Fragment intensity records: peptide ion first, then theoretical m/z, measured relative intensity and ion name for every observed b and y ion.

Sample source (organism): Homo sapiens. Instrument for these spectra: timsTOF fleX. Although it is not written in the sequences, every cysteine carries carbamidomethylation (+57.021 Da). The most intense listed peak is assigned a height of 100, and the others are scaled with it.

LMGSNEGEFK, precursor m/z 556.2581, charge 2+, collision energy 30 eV
810.363 15 y7
818.335 89 b8
867.384 54 y8
965.403 18 b9
998.425 100 y9

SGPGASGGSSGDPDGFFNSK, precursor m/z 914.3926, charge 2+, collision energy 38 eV
658.279 50 b9
911.426 100 y8
917.360 64 b12
1083.474 46 y10
1129.439 64 b14

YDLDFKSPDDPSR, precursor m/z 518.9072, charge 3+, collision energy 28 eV
638.812 29 y11^2+
654.277 32 b5
686.310 13 y6
782.372 100 b6
869.404 12 b7
901.437 32 y8
1048.506 33 y9

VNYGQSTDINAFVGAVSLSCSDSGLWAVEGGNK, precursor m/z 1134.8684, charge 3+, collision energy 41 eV
674.347 16 y7
860.426 100 y8
865.369 14 b8
883.904 63 y17^2+
933.439 57 y18^2+
973.510 16 y9
978.453 79 b9
997.468 86 y20^2+
1030.532 40 y10
1047.002 71 y21^2+
1117.564 14 y11
1163.533 73 b11
1232.591 20 y12